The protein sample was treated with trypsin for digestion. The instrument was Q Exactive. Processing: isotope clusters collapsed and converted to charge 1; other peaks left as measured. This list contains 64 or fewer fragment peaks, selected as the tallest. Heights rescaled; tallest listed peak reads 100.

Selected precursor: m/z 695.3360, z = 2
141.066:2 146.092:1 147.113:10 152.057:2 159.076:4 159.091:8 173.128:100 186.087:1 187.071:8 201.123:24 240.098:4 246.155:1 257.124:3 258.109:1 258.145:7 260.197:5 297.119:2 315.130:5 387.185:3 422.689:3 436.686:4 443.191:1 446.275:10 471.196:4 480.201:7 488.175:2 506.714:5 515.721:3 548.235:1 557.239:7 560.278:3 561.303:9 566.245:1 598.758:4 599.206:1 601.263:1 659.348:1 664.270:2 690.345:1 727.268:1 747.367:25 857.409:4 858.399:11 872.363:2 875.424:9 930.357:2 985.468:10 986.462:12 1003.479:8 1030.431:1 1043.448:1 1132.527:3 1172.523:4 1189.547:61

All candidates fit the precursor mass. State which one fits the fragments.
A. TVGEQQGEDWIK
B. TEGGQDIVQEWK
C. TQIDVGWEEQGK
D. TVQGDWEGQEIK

Selected: A, TVGEQQGEDWIK.

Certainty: near certain
Peak annotations: 147.113 is y1, 260.197 is y2, 446.275 is y3, 561.303 is y4, 690.345 is y5, 747.367 is y6, 875.424 is y7, 1003.479 is y8, 1132.527 is y9, 1189.547 is y10, 201.123 is b2, 258.145 is b3, 387.185 is b4, 857.409 is y7-18, 858.399 is y7-17, 985.468 is y8-18, 986.462 is y8-17, 1172.523 is y10-17, 173.128 is a2, 159.076 is internal-GE-28, 186.087 is internal-QG, 187.071 is internal-GE, 240.098 is internal-EQ-18, 257.124 is internal-QQ, 258.109 is internal-EQ, 297.119 is internal-GEQ-18, 315.130 is internal-GEQ, 443.191 is internal-GEQQ, 488.175 is internal-GEDW, 159.091 is Imm-W